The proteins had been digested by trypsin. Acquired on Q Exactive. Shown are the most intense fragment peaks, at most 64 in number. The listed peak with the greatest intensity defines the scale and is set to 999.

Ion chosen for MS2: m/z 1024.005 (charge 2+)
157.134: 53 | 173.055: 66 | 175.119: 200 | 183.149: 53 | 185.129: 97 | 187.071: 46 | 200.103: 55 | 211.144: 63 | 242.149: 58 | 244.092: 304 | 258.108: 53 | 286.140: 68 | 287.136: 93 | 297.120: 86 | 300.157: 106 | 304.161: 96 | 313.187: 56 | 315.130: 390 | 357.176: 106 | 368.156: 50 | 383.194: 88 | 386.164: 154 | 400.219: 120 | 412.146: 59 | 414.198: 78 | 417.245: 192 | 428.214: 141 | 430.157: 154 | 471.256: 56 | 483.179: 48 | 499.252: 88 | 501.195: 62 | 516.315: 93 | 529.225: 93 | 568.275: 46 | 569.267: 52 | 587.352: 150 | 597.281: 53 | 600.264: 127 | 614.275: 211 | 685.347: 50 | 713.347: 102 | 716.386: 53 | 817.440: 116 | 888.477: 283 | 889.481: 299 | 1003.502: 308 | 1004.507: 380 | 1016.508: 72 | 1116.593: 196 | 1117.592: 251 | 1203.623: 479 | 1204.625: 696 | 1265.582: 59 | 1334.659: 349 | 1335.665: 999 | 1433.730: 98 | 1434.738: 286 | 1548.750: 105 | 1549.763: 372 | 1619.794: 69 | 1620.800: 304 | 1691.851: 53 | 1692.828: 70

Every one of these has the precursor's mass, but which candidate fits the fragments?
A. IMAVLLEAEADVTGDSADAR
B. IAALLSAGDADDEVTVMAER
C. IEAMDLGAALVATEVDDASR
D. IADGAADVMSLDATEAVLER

(D)

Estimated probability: 0.99
Peak assignments:
- y1, 175.119
- y2, 304.161
- y3, 417.245
- y4, 516.315
- y5, 587.352
- y6, 716.386
- y7, 817.440
- y8, 888.477
- y9, 1003.502
- y10, 1116.593
- y11, 1203.623
- y12, 1334.659
- y13, 1433.730
- y14, 1548.750
- y15, 1619.794
- b2, 185.129
- b3, 300.157
- b4, 357.176
- b5, 428.214
- b6, 499.252
- b7, 614.275
- b8, 713.347
- y2-NH3, 287.136
- y3-NH3, 400.219
- a2, 157.134
- a6, 471.256
- a8, 685.347
- internal-GAA, 200.103
- internal-ADG, 244.092
- internal-AAD, 258.108
- internal-ADV, 286.140
- internal-ADGA, 315.130
- y8 iso1, 889.481
- y9 iso1, 1004.507
- y10 iso1, 1117.592
- y11 iso1, 1204.625